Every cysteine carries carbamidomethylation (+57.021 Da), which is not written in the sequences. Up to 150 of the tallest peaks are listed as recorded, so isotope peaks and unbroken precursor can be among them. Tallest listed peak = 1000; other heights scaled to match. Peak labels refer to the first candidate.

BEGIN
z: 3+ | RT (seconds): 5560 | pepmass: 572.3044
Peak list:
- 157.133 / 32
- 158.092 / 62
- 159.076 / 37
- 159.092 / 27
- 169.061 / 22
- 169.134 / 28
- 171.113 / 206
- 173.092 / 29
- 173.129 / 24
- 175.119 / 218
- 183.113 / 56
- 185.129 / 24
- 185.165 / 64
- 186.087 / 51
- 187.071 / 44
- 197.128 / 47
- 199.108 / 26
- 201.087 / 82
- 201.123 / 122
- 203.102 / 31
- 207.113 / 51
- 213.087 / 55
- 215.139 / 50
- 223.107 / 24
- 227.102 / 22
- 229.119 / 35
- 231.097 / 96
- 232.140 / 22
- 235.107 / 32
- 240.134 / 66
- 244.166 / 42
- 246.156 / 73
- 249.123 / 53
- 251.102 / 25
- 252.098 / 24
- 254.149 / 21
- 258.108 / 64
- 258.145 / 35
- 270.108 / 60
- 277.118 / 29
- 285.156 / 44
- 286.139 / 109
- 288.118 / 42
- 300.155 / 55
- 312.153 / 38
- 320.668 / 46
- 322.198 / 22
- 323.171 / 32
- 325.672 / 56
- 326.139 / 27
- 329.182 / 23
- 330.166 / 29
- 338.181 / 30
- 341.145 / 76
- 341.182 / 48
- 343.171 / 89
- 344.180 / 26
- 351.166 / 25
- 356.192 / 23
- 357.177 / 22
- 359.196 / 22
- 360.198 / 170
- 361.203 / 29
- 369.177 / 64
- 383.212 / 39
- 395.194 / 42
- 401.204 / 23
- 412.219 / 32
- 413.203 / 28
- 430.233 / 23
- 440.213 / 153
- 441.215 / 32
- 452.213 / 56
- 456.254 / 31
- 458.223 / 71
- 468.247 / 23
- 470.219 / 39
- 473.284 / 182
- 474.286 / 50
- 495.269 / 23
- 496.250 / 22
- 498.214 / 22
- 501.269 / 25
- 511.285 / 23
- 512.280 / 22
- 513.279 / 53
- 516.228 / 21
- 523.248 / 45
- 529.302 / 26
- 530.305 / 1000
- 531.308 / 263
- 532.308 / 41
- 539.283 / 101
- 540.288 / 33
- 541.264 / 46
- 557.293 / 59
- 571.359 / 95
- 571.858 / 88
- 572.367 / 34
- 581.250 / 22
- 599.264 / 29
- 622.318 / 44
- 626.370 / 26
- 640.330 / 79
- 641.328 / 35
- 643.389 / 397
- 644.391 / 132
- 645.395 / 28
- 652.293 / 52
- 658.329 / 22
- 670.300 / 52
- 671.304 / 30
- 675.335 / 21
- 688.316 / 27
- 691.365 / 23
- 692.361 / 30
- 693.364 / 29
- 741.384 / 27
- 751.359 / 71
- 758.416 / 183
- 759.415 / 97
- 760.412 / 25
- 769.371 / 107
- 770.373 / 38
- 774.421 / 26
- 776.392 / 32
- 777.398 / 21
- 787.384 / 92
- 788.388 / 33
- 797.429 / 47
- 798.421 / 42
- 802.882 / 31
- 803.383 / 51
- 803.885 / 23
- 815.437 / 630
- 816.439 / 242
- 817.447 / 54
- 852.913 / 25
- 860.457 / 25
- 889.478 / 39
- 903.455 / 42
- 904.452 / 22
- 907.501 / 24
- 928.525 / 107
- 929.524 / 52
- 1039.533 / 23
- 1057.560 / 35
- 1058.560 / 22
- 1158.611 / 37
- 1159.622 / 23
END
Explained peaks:
m/z 175.119: y1
m/z 246.156: y2
m/z 360.198: y3
m/z 473.284: y4
m/z 530.305: y5
m/z 643.389: y6
m/z 322.198: y6^2+
m/z 758.416: y7
m/z 815.437: y8
m/z 928.525: y9
m/z 1057.560: y10
m/z 1158.611: y11
m/z 171.113: b2
m/z 300.155: b3
m/z 357.177: b4
m/z 458.223: b5
m/z 557.293: b6
m/z 787.384: b8
m/z 158.092: y1-NH3
m/z 343.171: y3-NH3
m/z 456.254: y4-NH3
m/z 513.279: y5-NH3
m/z 741.384: y7-NH3
m/z 797.429: y8-H2O
m/z 440.213: b5-H2O
m/z 539.283: b6-H2O
m/z 640.330: b7-H2O
m/z 769.371: b8-H2O
m/z 329.182: a4
m/z 430.233: a5
m/z 529.302: a6
m/z 159.076: GT internal
m/z 169.061: EG-H2O internal
m/z 173.092: AE-CO internal
m/z 173.129: TV-CO internal
m/z 183.113: TV-H2O internal
m/z 186.087: NA internal
m/z 187.071: EG internal
m/z 201.087: AE internal
m/z 201.123: TV internal
m/z 203.102: TE-CO internal
m/z 213.087: TE-H2O internal
m/z 229.119: DL internal
m/z 231.097: TE internal
m/z 240.134: GTV-H2O internal
m/z 258.108: AEG internal
m/z 258.145: GTV internal
m/z 270.108: EGT-H2O internal
m/z 285.156: GLN internal
m/z 286.139: IGD internal
m/z 288.118: EGT internal
m/z 312.153: VTE-H2O internal
m/z 330.166: VTE internal
m/z 344.180: TEI internal
m/z 356.192: GLNA internal
m/z 401.204: TEIG internal
m/z 361.203: y3 M+1
m/z 441.215: b5-H2O M+1
m/z 474.286: y4 M+1
m/z 531.308: y5 M+1
m/z 532.308: y5 M+2
m/z 540.288: b6-H2O M+1
m/z 641.328: b7-H2O M+1
m/z 644.391: y6 M+1
m/z 645.395: y6 M+2
m/z 759.415: y7 M+1
m/z 760.412: y7 M+2
m/z 770.373: b8-H2O M+1
m/z 788.388: b8 M+1
m/z 816.439: y8 M+1
m/z 817.447: y8 M+2
m/z 929.524: y9 M+1
m/z 1058.560: y10 M+1
m/z 1159.622: y11 M+1
Proposed sequence: VAEGTVTEIGDLGLNAR - 0.99
Monoisotopic mass: 1713.8897 Da; Precursor error: +1.0 ppm; Intensity explained: 72%; Bond coverage: 15 of 16; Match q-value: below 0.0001; Protein match: Glycine betaine/proline ABC transporter, periplasmic substrate-binding protein (SPO1131, Q5LUC3); Observed mass: 1713.891 Da; Stretches of unproven order: V1-A2

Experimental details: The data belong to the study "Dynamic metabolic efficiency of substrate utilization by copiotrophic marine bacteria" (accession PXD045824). Species in the dataset: Alteromonas macleodii and Ruegeria pomeroyi DSS-3. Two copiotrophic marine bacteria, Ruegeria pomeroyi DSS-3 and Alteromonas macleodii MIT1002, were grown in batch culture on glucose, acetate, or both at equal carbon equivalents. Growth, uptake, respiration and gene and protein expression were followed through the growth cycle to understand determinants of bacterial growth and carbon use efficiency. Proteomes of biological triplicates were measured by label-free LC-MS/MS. The sample: strain: DSS-3; material: cells; medium: glucose + acetate. The protein sample was treated with trypsin for digestion. Spectra from Orbitrap Fusion.